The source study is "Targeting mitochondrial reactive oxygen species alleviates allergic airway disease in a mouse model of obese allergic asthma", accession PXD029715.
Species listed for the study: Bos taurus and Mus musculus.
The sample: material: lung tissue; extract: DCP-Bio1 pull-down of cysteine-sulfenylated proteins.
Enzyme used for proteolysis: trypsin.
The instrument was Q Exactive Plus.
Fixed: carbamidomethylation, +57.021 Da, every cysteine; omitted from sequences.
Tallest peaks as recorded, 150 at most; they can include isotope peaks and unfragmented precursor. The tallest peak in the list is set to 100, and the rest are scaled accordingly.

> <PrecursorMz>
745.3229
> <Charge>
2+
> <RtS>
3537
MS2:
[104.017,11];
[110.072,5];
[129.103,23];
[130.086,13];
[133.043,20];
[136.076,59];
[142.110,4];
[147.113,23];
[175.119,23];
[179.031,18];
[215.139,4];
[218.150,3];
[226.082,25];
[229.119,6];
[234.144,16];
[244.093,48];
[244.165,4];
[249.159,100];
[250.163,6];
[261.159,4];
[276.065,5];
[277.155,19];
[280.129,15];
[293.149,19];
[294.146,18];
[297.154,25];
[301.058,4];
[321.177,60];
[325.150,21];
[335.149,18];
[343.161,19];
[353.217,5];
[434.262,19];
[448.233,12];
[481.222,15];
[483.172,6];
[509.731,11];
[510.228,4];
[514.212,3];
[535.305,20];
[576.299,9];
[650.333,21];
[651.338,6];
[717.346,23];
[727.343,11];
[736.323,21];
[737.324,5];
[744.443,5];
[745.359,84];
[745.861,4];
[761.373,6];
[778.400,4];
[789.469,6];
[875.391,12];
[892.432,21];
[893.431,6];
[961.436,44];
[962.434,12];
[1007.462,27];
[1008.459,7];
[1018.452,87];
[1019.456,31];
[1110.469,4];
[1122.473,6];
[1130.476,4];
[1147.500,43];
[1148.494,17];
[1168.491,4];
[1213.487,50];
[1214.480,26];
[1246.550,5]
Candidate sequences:
  ENVEGPQCQLCR, 90%
Elemental formula: C58H96N20O22S2
Precursor mass error: -9.2 ppm
Backbone bonds with an ion: 9 of 11
Taxon: Mus musculus
Measured neutral mass: 1488.631 Da
Residues the ladder does not order: E1-N2, P6-Q7
Explained peaks: 1018.452 (y8); 244.093 (b2); 961.436 (y7); 1147.500 (y9); 1019.456 (y8 M+1); 226.082 (b2-H2O); 175.119 (y1); 736.323 (y5); 325.150 (b3-H2O); 133.043 (Imm-C(cam)); 343.161 (b3); 335.149 (y2); 1148.494 (y9 M+1); 481.222 (y7^2); 962.434 (y7 M+1); 448.233 (y3); 509.731 (y8^2); 576.299 (y4); 737.324 (y5 M+1); 1130.476 (y9-NH3)